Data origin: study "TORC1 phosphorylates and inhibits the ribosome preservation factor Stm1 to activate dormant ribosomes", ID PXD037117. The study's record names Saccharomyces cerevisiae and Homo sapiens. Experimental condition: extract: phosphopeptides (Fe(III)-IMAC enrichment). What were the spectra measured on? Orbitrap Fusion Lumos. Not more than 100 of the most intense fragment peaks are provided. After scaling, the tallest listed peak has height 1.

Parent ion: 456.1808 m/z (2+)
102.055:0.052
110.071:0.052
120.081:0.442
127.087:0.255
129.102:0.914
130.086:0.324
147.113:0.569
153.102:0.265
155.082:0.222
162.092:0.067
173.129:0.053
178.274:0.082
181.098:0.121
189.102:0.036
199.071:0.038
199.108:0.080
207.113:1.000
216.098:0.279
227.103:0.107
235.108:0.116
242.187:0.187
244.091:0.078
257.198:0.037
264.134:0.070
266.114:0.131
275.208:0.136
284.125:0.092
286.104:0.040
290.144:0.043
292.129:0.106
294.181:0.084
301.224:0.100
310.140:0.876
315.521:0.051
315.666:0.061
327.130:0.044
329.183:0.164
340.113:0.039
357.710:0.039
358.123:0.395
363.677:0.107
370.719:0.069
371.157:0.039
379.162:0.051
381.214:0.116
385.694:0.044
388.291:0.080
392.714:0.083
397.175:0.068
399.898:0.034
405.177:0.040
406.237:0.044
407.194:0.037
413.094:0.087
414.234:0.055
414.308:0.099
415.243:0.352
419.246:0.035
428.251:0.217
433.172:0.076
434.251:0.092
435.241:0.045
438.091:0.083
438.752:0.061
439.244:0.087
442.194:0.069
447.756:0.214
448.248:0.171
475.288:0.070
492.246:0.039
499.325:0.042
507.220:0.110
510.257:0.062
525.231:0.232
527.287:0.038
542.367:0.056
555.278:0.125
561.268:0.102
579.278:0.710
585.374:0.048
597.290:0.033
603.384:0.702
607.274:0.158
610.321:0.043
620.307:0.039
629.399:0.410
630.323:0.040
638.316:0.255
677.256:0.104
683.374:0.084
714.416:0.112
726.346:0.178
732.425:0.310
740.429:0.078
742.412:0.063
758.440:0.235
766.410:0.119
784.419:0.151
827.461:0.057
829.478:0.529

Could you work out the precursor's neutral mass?
It is 910.347 Da, since (m/z − 1.00728) × 2 gives that value.

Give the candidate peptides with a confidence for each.
1. SFS[Phospho]ESFK	secure

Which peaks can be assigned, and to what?
* 147.113 = y1+
* 294.181 = y2+
* 381.214 = y3+
* 510.257 = y4+
* 677.256 = y5+
* 235.108 = b2+
* 129.102 = y1-H2O+
* 130.086 = y1-NH3+
* 492.246 = y4-H2O+
* 579.278 = y5-H3PO4+
* 290.144 = y5-H3PO4++
* 726.346 = y6-H3PO4+
* 363.677 = y6-H3PO4++
* 433.172 = b4-H3PO4+
* 207.113 = a2+
* 407.194 = p-H3PO4++
* 102.055 = Imm-E
* 120.081 = Imm-F

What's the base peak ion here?
At m/z 207.113: a2+, corresponding to the first 2 residues (SF), charge 1+, minus CO.

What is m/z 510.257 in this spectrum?
m/z 510.257 = y4+; the last 4 residues (ESFK), charge 1+.

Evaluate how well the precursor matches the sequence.
Error -0.3 ppm vs. calculated m/z 456.1810.

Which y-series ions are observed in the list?
y1, y2, y3, y4 and y5.